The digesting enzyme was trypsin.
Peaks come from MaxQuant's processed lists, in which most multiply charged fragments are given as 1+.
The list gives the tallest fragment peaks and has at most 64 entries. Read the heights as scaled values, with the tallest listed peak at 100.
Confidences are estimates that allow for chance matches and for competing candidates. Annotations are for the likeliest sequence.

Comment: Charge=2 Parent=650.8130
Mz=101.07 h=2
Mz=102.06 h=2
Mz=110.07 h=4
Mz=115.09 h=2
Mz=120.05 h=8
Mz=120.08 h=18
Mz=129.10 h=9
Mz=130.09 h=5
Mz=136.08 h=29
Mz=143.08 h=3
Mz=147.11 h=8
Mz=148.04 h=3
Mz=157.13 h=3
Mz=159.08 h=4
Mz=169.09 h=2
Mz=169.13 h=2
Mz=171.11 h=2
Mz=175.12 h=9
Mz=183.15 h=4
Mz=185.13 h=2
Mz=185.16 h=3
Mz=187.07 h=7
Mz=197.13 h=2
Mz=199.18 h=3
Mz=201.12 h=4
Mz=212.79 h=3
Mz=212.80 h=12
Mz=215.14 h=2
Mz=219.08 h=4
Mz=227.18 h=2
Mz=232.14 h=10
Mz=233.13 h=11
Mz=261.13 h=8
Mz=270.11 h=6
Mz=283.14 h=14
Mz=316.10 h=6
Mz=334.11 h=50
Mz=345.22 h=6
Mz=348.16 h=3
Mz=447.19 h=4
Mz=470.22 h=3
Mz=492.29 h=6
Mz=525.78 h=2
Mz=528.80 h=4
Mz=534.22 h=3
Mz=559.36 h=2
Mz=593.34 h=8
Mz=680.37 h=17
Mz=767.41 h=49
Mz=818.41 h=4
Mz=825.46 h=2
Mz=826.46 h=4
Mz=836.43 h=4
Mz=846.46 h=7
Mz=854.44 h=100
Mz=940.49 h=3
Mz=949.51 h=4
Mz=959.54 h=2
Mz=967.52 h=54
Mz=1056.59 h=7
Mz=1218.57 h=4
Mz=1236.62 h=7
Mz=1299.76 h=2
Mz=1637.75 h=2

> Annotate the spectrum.
y1 +R at 175.12, y2 +G at 232.14, y3 +L at 345.22, y4 +F at 492.29, y5 +T at 593.34, y6 +S at 680.37, y7 +S at 767.41, y8 +S at 854.44, y9 +L at 967.52, b2 +DA at 187.07, b3 +M(ox) at 334.11, b4 +L at 447.19, b5 +S at 534.22, y8-18 at 836.43, y9-18 at 949.51, b3-64 at 270.11, b3-18 at 316.10, b5-64 at 470.22, a2 at 159.08, int. LG at 171.11, int. LS at 201.12, int. AM(ox) at 219.08, int. M(ox)L-28 at 233.13, int. M(ox)L at 261.13, int. M(ox)LS at 348.16, immonium F at 120.08

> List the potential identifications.
DAM(ox)LSSSTFLGR [very high, 99%]